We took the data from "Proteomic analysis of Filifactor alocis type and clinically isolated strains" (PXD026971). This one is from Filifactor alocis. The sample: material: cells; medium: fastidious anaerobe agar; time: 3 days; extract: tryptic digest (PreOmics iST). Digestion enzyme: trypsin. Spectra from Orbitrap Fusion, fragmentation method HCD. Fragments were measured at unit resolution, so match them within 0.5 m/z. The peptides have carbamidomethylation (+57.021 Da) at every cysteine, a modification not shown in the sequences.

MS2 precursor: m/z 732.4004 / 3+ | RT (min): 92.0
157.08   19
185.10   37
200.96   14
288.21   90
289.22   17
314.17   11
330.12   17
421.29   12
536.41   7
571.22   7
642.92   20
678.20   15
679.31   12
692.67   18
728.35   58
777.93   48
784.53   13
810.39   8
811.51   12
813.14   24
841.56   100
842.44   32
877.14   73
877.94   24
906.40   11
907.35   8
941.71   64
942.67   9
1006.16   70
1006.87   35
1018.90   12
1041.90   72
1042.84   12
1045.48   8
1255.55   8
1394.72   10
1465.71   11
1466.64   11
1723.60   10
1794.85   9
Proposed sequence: IAEEAGAVAVMALERIPADIR
How sure: 99%
Modifications: none
Chemical formula: C95H163N27O30S
Monoisotopic mass: 2194.1780 Da
Matched intensity: 70%
Bond coverage: 11 of 20
Source protein: Pyridoxal 5'-phosphate synthase subunit PdxS (pdxS, D6GQ83)
Residues: 22-42
Neutral mass: 2194.179 Da
Order not fixed by the main ion series: G6-A7, M11-E14, R15-D19, I20-R21
Assignments: 841.56 is y16++ | 288.21 is y2+ | 877.14 is y17++ | 1041.90 is y20++ | 1006.16 is y19++ | 941.71 is y18++ | 728.35 is y13++ | 777.93 is y14++ | 185.10 is b2+ | 813.14 is y15++ or b16++ | 642.92 is y11++ | 157.08 is a2+ or y1-H2O+ | 692.67 is y12++ | 678.20 is b14++ | 784.53 is a9+ | 314.17 is b3+ | 536.41 is y15-H2O+++